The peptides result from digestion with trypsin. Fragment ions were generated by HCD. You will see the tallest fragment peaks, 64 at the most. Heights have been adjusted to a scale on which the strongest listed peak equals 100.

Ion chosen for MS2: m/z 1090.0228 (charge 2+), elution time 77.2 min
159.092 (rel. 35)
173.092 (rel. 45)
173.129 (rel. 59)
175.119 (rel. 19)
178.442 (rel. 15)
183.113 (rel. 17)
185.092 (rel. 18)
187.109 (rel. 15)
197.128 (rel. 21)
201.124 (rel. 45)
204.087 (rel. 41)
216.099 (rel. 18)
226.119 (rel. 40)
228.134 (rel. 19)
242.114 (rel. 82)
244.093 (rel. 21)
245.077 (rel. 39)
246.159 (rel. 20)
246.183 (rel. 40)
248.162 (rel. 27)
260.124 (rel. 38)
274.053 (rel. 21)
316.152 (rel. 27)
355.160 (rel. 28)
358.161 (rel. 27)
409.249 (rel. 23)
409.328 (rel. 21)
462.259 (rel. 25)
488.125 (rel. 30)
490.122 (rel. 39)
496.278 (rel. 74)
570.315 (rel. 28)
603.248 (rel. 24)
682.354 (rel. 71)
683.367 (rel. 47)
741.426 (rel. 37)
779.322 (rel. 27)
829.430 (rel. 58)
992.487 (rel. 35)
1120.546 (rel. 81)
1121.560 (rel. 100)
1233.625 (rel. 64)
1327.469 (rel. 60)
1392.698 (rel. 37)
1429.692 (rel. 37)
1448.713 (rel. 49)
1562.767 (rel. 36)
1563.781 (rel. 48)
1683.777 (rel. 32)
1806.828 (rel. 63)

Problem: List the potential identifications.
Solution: TASIDENGGTLGAYFWSYVK [high]

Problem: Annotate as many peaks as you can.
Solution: immonium W = 159.092, b2 = 173.092, internal SI-CO = 173.129, internal SI-H2O = 183.113, internal SI = 201.124, internal GGT = 216.099, b3-H2O = 242.114, internal EN = 244.093, internal DE = 245.077, y2 = 246.183, b3 = 260.124, internal SID = 316.152, internal IDE = 358.161, y3 = 409.249, y4 = 496.278, y5 = 682.354, y6 = 829.430, y7 = 992.487, y9 = 1120.546, y10 = 1233.625, y13 = 1448.713, y14 = 1562.767, y14 isotope = 1563.781, b16 = 1683.777, y16 = 1806.828

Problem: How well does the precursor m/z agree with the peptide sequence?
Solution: theoretical_mz=1090.0208; error=+1.9 ppm.

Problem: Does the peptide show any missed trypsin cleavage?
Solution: No.

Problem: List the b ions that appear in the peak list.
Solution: b2, b3 and b16.

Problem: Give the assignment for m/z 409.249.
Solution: The ion at m/z 409.249 is y3, corresponding to the last 3 residues (YVK), charge 1+.